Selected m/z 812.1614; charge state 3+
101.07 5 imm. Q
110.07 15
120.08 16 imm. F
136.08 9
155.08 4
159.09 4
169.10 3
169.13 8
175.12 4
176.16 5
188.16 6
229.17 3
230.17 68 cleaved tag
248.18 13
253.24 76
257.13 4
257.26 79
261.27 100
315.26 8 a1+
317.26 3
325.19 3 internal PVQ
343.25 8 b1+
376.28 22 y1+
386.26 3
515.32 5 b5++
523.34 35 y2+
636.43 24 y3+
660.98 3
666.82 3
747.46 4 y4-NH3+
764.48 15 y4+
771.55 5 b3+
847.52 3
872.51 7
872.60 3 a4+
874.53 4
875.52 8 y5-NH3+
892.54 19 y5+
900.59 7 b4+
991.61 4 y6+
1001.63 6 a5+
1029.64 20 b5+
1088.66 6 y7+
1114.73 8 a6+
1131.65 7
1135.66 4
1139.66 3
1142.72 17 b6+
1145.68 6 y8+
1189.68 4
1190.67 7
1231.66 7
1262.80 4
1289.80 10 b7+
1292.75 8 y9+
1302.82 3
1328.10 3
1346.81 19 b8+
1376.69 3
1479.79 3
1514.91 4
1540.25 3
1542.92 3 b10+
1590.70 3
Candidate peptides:
#1 [TMT6plex]-IAK[TMT6plex]EEIFGPVQQIFK[TMT6plex]: 99%
Precursor mass error: +0.8 ppm; Matched intensity: 47%; Bond coverage: 13 of 14; Protein's organism: Mytilus galloprovincialis

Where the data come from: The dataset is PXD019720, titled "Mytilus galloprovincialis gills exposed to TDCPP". The sample was obtained from Mytilus galloprovincialis. Enzymatic digestion was performed using trypsin. What were the spectra measured on? LTQ Orbitrap Elite.